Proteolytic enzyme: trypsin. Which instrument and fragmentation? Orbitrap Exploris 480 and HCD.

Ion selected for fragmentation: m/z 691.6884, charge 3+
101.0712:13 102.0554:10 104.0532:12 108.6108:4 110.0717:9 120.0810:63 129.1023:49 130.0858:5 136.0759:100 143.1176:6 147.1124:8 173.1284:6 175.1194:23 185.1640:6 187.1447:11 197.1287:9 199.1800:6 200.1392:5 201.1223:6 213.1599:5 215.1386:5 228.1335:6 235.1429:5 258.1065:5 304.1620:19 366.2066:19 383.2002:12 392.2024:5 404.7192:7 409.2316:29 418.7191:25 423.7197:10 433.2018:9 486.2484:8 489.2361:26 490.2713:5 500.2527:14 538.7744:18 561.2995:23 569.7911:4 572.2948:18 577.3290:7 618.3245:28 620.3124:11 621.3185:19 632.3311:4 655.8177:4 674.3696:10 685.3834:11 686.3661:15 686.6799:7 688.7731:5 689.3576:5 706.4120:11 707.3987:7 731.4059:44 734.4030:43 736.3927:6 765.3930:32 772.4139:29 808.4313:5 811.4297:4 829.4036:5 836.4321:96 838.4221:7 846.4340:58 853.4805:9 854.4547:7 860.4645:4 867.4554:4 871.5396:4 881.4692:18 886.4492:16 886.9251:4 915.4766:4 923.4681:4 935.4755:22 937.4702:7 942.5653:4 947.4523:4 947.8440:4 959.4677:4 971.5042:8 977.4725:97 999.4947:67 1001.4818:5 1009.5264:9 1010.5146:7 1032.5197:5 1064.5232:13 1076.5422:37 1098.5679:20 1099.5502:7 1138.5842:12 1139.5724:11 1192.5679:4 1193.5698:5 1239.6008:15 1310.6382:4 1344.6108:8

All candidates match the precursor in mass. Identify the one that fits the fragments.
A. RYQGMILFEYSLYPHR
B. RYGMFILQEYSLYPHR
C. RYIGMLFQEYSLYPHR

Candidate C: RYIGMLFQEYSLYPHR. Per candidate, the matched b and y ions number 10 for A, 12 for B and 15 for C.

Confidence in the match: 0.99
Peak annotations: 101.0712 Q immonium | 102.0554 E immonium | 104.0532 M immonium | 110.0717 H immonium | 120.0810 F immonium | 136.0759 Y immonium | 175.1194 y1 | 392.2024 y3-NH3 | 409.2316 y3 | 490.2713 b4 | 569.7911 b9^2 | 572.2948 y4 | 621.3185 b5 | 685.3834 y5 | 706.4120 a6 | 734.4030 b6 | 772.4139 y6 | 853.4805 a7 | 881.4692 b7 | 935.4755 y7 | 1009.5264 b8 | 1064.5232 y8 | 1138.5842 b9 | 1192.5679 y9 | 1193.5698 y9+i